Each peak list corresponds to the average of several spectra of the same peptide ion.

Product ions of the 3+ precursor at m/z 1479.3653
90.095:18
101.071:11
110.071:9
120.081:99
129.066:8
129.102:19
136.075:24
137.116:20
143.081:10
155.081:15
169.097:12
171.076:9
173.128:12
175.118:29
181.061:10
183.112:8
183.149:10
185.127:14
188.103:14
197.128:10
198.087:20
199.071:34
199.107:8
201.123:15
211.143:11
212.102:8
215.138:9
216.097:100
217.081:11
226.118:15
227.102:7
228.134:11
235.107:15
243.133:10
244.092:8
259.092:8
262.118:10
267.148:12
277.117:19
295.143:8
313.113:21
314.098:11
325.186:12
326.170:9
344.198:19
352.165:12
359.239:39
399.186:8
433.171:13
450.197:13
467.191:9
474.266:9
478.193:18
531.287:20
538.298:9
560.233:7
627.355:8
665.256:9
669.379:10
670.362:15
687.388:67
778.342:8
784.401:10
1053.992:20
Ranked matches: {"NTDFFGLVDGLNFAVQYQGKN[Deamidated]GNPSGEGFTSGVTNN[Deamidated]GRDALR": 0.55, "none of these": 0.45}
Peaks accounted for:
101.071 → Imm-Q
120.081 → Imm-F
136.075 → Imm-Y
173.128 → int(VT-28)
175.118 → y1
183.112 → int(VT-18)
185.127 → int(AL)
188.103 → a2
198.087 → b2-18
199.071 → b2-17
201.123 → int(VT)
212.102 → int(NP)
216.097 → b2
217.081 → int(TD)
228.134 → int(LN)
244.092 → int(GEG)
262.118 → int(NF)
267.148 → int(FF-28)
295.143 → int(FF)
313.113 → b3-18
314.098 → b3-17
344.198 → y6^2+
352.165 → int(FFG)
359.239 → y3
450.197 → a4
467.191 → int(DFFG)
474.266 → y4
478.193 → b4
665.256 → b6-17
669.379 → y6-18
670.362 → y6-17
687.388 → y6
778.342 → b7-17
784.401 → y7-18
1053.992 → y21^2+

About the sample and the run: The sample material stems from Escherichia coli. Fragmentation mode: HCD.